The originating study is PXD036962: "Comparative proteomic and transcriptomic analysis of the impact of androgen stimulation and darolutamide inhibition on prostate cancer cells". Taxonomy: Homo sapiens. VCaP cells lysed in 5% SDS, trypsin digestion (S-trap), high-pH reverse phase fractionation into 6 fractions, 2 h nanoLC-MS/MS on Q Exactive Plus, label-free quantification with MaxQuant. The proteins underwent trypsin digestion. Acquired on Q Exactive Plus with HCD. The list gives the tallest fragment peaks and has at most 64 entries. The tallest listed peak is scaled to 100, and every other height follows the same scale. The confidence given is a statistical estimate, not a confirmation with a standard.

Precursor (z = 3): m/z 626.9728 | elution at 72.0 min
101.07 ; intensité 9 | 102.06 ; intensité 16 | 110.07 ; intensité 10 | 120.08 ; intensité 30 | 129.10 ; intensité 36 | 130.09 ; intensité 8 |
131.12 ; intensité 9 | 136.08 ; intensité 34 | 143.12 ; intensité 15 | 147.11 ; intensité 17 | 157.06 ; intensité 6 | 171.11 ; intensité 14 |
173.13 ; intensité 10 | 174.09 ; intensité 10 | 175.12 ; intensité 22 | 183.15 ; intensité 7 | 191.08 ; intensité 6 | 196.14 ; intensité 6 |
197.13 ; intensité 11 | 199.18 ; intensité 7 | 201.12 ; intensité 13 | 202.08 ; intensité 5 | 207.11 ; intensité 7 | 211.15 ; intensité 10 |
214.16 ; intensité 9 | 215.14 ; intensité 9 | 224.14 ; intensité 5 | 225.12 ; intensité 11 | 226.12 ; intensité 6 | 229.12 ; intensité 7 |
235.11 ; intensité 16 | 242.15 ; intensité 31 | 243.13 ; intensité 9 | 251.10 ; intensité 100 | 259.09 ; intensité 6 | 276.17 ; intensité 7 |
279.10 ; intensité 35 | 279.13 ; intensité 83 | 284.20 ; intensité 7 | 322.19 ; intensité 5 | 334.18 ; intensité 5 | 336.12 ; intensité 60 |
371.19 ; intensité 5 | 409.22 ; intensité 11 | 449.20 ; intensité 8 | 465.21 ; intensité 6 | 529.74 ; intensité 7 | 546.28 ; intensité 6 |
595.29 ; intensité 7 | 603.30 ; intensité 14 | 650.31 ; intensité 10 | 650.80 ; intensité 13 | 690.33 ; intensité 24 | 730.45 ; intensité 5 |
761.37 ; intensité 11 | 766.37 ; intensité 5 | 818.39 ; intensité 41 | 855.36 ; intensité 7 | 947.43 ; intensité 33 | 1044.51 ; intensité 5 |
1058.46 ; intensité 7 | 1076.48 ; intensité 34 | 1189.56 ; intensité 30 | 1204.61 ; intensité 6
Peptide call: DYGLLQLEEGASGHSFR, 0.99
Modifications: none
Calculated monoisotopic mass: 1877.8908 Da
Error: +3.1 ppm
Backbone bonds with an ion: 14 of 16
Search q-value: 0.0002
Protein match: Tetratricopeptide repeat protein 39A (TTC39A, Q5SRH9)
Position in protein: 255-271
Peaks accounted for: {"imm Q": 101.07, "imm E": 102.06, "imm H": 110.07, "imm F": 120.08, "imm Y": 136.08, "GL-CO internal": 143.12, "GL internal": 171.11, "y1+": 175.12, "SF-CO internal": 207.11, "LQ-CO internal": 214.16, "LE-CO internal": 215.14, "LE-H2O internal": 225.12, "SF internal": 235.11, "LQ internal": 242.15, "LE internal": 243.13, "a2+": 251.10, "EE internal": 259.09, "b2+": 279.10, "GLL internal": 284.20, "y2+": 322.19, "YGL internal": 334.18, "b3+": 336.12, "QLE internal": 371.19, "y3+": 409.22, "b4+": 449.20, "y10-H2O++": 529.74, "y4+": 546.28, "y11++": 595.29, "y5+": 603.30, "y12-H2O++": 650.31, "y12-NH3++": 650.80, "y6+": 690.33, "y7+": 761.37, "y8+": 818.39, "y9+": 947.43, "y10-H2O+": 1058.46, "y10+": 1076.48, "b11+": 1189.56}